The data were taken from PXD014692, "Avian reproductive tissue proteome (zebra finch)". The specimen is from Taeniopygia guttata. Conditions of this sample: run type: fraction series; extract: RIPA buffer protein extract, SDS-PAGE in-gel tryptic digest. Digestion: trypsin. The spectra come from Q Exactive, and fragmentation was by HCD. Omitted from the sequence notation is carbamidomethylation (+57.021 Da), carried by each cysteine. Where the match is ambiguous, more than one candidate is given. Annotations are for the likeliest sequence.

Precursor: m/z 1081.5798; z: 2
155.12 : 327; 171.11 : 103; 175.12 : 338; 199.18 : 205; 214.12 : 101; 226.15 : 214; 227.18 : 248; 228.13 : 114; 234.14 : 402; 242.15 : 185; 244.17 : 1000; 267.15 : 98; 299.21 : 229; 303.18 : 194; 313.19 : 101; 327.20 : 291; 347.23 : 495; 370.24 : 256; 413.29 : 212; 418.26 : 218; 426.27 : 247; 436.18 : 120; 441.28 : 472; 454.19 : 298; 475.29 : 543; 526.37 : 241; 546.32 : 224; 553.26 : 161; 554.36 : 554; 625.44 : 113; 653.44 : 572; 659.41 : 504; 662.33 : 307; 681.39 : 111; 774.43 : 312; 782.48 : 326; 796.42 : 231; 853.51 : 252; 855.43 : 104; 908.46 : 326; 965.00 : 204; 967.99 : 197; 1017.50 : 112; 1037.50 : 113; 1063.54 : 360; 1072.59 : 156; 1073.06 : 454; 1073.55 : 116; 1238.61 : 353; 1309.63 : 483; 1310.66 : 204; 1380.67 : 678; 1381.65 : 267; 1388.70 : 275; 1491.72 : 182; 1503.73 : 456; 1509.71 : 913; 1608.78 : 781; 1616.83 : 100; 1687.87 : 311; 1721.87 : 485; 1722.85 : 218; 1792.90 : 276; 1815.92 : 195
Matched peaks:
* 171.11 = VA internal
* 214.12 = NV internal
* 234.14 = y2
* 242.15 = VAA internal
* 299.21 = b3
* 313.19 = VAAA internal
* 327.20 = AAAL internal
* 347.23 = y3
* 370.24 = b4
* 413.29 = a5
* 418.26 = y4
* 441.28 = b5
* 475.29 = y5
* 526.37 = a6
* 546.32 = y6
* 554.36 = b6
* 625.44 = a7
* 653.44 = b7
* 659.41 = y7
* 774.43 = y8
* 782.48 = b8
* 853.51 = b9
* 908.46 = b19^2
* 965.00 = b20^2
* 967.99 = y20^2
* 1073.06 = p-17^2
* 1309.63 = y13
* 1380.67 = y14
* 1388.70 = b14
* 1503.73 = b15
* 1509.71 = y15
* 1608.78 = y16
* 1616.83 = b16
* 1687.87 = b17
* 1721.87 = y17
* 1792.90 = y18
* 1815.92 = b19
Rank 1: KVAAALVEAANNVDDLAGALSK, carrying a sodium ion in place of a proton (+21.982 Da) at an undetermined site
P(correct): 90%
Measured neutral mass: 2161.145 Da